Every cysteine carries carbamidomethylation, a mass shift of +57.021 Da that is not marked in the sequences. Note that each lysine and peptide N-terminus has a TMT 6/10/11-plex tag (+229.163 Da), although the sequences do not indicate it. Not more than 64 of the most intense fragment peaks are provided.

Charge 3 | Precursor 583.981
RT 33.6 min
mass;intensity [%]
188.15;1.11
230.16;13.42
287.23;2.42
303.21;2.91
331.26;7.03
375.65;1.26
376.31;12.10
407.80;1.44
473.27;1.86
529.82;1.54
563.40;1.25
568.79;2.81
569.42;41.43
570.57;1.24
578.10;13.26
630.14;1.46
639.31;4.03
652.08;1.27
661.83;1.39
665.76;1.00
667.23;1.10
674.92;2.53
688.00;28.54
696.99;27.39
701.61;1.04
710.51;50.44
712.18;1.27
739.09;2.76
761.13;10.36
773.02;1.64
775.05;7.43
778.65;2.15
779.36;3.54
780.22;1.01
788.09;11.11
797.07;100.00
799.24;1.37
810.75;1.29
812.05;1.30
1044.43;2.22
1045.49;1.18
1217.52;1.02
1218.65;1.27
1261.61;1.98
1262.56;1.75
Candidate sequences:
1) TPYTIMFGPDK with a sodium ion in place of a proton (+21.982 Da) (unlocalised): good
Protein: Calnexin (CANX, P27824)
Location: 183-193
Protein's organism: Homo sapiens
Neutral mass: 1748.921 Da
Explained peaks:
mz,ion
303.21,a1
331.26,b1
376.31,y1
578.10,precursor-H2O+++
688.00,b10++
710.51,y10++

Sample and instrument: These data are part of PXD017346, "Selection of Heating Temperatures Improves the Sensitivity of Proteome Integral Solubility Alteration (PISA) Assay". Biological source: Homo sapiens. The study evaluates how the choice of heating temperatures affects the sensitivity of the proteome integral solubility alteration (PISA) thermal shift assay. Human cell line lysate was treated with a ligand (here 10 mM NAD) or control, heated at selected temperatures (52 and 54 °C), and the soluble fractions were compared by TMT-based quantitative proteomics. Sample details: material: cell line lysate. The proteins underwent trypsin digestion. Note that the data were acquired on Orbitrap Fusion with CID fragmentation. Fragment tolerance: 0.5 m/z.